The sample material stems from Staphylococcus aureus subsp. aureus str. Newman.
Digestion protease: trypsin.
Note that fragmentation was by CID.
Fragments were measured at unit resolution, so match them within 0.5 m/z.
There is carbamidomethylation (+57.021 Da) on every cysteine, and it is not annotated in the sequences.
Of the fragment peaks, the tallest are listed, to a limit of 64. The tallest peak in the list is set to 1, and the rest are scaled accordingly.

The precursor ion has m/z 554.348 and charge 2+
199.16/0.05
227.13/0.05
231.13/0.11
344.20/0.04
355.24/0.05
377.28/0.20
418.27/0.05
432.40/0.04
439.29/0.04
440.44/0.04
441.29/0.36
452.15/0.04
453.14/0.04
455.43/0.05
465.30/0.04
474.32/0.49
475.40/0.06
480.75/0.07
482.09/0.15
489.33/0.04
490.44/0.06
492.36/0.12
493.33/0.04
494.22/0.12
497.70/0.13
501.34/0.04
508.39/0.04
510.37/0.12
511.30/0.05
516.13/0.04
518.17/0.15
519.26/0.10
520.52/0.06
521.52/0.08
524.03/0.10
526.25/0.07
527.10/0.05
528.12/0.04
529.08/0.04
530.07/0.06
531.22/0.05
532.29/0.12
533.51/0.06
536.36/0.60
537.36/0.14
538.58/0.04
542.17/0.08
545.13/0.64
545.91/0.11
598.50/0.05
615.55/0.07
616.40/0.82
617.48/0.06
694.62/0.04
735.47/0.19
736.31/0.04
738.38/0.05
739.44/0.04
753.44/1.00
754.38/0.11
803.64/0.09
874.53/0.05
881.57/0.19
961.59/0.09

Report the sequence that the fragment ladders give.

The precursor's neutral mass is 1106.681 Da, given m/z 554.348 and charge 2+.

In the y series, reading runs from the C-terminus and begins at water plus a proton (19.018):
y(n) 418.27: +399.25 = a gap (residues unknown)
y(n) 616.40: +198.13 = a gap (could be P + T, or V + V, in either order)
y(n) 753.44: +137.04 = H
y(n) 881.57: +128.13 = K/Q
From: last y ion; to: whole peptide (MH+); difference: 226.12 = a gap (could be E + P, or L/I + L/I, in either order)

b series | from N-terminus | start H+ (1.007):
b2 227.13: +226.12 = a gap (could be E + P, or L/I + L/I, in either order)
b3 355.24: +128.11 = K/Q
b4 492.36: +137.12 = H
b(n) 803.64: +311.28 = a gap (residues unknown)
b(n) 874.53: +70.89 = A
b(n) 961.59: +87.06 = S
What is left from the last b ion to MH+ less water: 128.09 = K/Q

Joining the ladders at b 803.64 and y 418.27: 113.21 = L/I

These steps get as far as [226.12](K/Q)H[198.13]LAS(K/Q), leaving the gaps open. Read L as L or I.

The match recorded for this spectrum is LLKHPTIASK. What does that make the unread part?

226.12 = LL (calculated 226.168)
198.13 = PT (calculated 198.100)
Its calculated mass is 1106.681 Da, and the precursor gives 1106.681.

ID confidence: 99%
Annotated peaks:
ion	m/z
y4	418.27
y6	616.40
y7	753.44
y7(2+)	377.28
y8	881.57
y8(2+)	441.29
y9(2+)	497.70
b2	227.13
b3	355.24
b4	492.36
b7	803.64
b8	874.53
b9	961.59
y5-H2O	501.34
y7-H2O	735.47
b4-H2O	474.32
a2	199.16
p-H2O(2+)	545.13
b4 iso1	493.33
y6 iso1	617.48
y7-H2O iso1	736.31
y7 iso1	754.38